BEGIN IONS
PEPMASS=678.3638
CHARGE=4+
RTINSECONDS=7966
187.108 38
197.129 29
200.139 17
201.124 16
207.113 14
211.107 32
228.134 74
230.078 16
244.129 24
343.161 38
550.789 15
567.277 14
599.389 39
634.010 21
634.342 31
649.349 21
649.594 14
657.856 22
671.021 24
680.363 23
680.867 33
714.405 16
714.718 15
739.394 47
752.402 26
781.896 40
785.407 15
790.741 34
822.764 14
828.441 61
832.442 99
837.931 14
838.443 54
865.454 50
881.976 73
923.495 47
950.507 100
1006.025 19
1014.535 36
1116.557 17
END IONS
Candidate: VQLDNLQHVK(cm)YTLAQQLEEARR
Confidence: 0.40
Alternative assignments: other (confidence 0.60)
Ion assignments: [(200.139, "a2"), (211.107, "b2-NH3"), (228.134, "b2"), (230.078, "DN internal"), (343.161, "LDN internal"), (550.789, "y9++"), (634.010, "y15+++"), (634.342, "y15+++ 13C"), (649.349, "y11-NH3++"), (657.856, "y11++"), (739.394, "y12++"), (752.402, "y18+++"), (790.741, "y19+++"), (828.441, "y20+++"), (832.442, "y13++"), (881.976, "y14++"), (950.507, "y15++"), (1006.025, "y16-NH3++"), (1014.535, "y16++")]

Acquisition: Species listed for the study: Caenorhabditis elegans and Homo sapiens. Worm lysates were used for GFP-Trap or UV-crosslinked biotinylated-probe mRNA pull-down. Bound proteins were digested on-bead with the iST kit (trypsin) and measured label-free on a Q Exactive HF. Proteins were digested with trypsin. Acquisition details: instrument Q Exactive HF, fragmentation HCD.